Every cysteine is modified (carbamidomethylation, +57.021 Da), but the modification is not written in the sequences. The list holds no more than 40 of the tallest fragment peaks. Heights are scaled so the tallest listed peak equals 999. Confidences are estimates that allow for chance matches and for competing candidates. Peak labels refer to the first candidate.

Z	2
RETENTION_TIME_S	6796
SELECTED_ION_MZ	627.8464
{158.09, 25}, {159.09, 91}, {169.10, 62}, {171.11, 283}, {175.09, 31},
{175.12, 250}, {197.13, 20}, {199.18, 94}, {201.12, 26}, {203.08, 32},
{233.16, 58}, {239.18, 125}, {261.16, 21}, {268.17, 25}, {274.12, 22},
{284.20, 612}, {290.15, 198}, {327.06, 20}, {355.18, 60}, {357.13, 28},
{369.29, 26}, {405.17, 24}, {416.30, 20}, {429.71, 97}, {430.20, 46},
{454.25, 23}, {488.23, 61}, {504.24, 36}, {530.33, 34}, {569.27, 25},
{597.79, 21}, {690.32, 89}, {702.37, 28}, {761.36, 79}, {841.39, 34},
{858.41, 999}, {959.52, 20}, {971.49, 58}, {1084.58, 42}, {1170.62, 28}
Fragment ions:
ion	m/z
y1	175.12
y2	290.15
y3	405.17
y4	504.24
y5	690.32
y6	761.36
y7	858.41
y7++	429.71
y8	971.49
y9	1084.58
b2	171.11
b3	284.20
y1-NH3	158.09
y7-NH3	841.39
PA internal	169.10
PAW internal	355.18
PAWV internal	454.25
PAWVD internal	569.27
immonium W	159.09
Match: GILIPAWVDDR [0.99]
Mods: none
Monoisotopic mass: 1253.6768 Da
Precursor mass error: +1.1 ppm
Bonds covered: 9 of 10
Organism: Ruegeria pomeroyi
Residues the ladder does not order: G1-I2

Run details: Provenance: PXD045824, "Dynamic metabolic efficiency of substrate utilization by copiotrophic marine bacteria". The study covers Alteromonas macleodii and Ruegeria pomeroyi DSS-3. Conditions of this sample: strain: DSS-3; material: cells; medium: acetate. The digesting enzyme was trypsin. Instrument | Orbitrap Fusion.